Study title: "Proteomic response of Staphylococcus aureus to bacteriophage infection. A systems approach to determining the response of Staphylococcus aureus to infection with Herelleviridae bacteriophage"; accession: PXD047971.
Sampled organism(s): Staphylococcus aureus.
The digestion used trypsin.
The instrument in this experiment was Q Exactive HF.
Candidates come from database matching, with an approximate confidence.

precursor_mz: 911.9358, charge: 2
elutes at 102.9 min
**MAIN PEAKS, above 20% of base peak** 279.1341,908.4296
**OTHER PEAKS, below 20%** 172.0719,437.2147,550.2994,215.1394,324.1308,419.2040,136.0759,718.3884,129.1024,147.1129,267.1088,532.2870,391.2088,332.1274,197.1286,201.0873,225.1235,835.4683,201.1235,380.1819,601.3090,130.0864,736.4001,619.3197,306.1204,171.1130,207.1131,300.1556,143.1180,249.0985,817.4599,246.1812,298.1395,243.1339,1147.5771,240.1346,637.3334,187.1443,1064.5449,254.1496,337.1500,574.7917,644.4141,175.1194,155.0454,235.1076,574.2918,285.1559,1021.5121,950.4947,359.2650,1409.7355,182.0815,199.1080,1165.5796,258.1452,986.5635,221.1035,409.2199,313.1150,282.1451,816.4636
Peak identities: 182.0815 y1 | 279.1341 y2 | 380.1819 y3 | 267.1088 b2 | 324.1308 b3 | 437.2147 b4 | 550.2994 b5 | 637.3334 b6 | 736.4001 b7 | 835.4683 b8 | 950.4947 b9 | 1064.5449 b10 | 1165.5796 b11 | 249.0985 b2-H2O | 306.1204 b3-H2O | 419.2040 b4-H2O | 532.2870 b5-H2O | 619.3197 b6-H2O | 718.3884 b7-H2O | 817.4599 b8-H2O | 1147.5771 b11-H2O | 574.2918 b11-H2O++ | 409.2199 a4 | 143.1180 internal GL-CO | 171.1130 internal GL | 199.1080 internal TP | 201.1235 internal IS | 136.0759 imm(Y) | 574.7917 b11-H2O++ 13C
Leading candidate: EHGLISVVDNTFMTPY
Reliability: 99%
Elemental formula: C82H123N19O26S; Error: -2.0 ppm; Matched intensity: 56%; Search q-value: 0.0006; Measured neutral mass: 1821.857 Da; Residues the ladder does not order: E1-H2, F12-M13